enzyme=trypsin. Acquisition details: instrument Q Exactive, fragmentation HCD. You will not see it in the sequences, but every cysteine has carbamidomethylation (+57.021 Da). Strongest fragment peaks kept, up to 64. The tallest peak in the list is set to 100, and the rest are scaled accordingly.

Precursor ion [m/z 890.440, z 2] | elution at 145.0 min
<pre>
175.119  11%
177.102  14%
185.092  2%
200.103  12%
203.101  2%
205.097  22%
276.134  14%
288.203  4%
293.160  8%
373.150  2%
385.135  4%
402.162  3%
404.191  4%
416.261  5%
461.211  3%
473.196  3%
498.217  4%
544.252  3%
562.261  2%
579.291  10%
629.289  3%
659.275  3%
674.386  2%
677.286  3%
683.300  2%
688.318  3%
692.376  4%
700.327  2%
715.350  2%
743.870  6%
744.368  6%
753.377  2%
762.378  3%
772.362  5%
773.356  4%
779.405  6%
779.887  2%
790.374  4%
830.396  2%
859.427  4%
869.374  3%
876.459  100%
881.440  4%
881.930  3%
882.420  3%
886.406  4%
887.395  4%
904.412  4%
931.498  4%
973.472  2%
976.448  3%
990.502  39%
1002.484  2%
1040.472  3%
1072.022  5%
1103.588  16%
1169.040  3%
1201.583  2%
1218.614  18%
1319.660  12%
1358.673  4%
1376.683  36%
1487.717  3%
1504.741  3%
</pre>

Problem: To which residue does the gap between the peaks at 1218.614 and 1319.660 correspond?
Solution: The distance between the peaks is 101.046, which fits the residue mass of threonine (T), 101.048.

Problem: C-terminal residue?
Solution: It is arginine (R).

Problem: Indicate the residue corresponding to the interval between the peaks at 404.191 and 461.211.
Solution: For a gap of 57.020, the match is glycine (G), with residue mass 57.021.

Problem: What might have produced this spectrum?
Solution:
* GFAQGTDLNPSLM(diox)QIR (probable, 90%)

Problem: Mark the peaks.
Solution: {"175.119": "y1", "177.102": "a2", "185.092": "internal-PS", "200.103": "internal-AQ", "205.097": "b2", "276.134": "b3", "288.203": "y2", "402.162": "internal-QGTD", "404.191": "b4", "416.261": "y3", "461.211": "b5", "544.252": "b6-H2O", "562.261": "b6", "579.291": "y4", "659.275": "b7-H2O", "677.286": "b7", "692.376": "y5", "743.870": "y13-H2O^2", "744.368": "y13-H2O^2 iso1", "762.378": "y6-NH3", "772.362": "b8-H2O", "779.405": "y6", "790.374": "b8", "859.427": "y7-NH3", "876.459": "y7", "881.440": "parent-H2O^2", "881.930": "parent-NH3^2", "886.406": "b9-H2O", "887.395": "b9-NH3", "904.412": "b9", "973.472": "y8-NH3", "990.502": "y8", "1103.588": "y9", "1201.583": "b12", "1218.614": "y10", "1319.660": "y11", "1358.673": "y12-H2O", "1376.683": "y12", "1487.717": "y13-NH3", "1504.741": "y13"}